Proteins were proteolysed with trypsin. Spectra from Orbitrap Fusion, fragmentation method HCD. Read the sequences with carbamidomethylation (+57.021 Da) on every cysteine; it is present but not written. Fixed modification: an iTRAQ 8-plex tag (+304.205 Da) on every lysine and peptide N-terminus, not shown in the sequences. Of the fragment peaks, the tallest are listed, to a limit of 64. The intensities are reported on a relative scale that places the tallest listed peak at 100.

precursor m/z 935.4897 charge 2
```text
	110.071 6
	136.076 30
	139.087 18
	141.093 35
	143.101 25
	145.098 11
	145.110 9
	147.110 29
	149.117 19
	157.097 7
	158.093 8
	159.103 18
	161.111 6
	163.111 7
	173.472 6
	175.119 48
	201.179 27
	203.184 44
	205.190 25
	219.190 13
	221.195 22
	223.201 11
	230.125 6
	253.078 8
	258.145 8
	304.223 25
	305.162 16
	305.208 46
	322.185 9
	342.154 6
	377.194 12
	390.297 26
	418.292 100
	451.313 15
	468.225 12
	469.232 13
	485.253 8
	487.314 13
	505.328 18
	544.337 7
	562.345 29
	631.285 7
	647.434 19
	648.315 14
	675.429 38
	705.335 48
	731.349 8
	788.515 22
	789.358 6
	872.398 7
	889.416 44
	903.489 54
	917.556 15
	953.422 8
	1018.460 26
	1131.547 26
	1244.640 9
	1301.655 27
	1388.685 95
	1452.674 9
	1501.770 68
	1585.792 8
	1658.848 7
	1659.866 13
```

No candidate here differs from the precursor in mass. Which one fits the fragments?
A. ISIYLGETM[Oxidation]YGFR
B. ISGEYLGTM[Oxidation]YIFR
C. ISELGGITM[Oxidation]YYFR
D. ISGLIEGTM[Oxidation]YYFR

Option: D; peptide: ISGLIEGTM[Oxidation]YYFR.

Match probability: 0.99
Fragment ions:
175.12: y1
322.19: y2
485.25: y3
648.32: y4
953.42: y7
1452.67: y12
418.29: b1
505.33: b2
562.35: b3
675.43: b4
788.52: b5
917.56: b6
158.09: y1-NH3
305.16: y2-NH3
468.23: y3-NH3
631.29: y4-NH3
731.35: y5-CH4SO
889.42: y7-CH4SO
1018.46: y8-CH4SO
1131.55: y9-CH4SO
1388.69: y12-CH4SO
487.31: b2-H2O
544.34: b3-H2O
390.30: a1
647.43: a4
903.49: precursor-CH4SO++
258.15: int(SGL)
136.08: Y immonium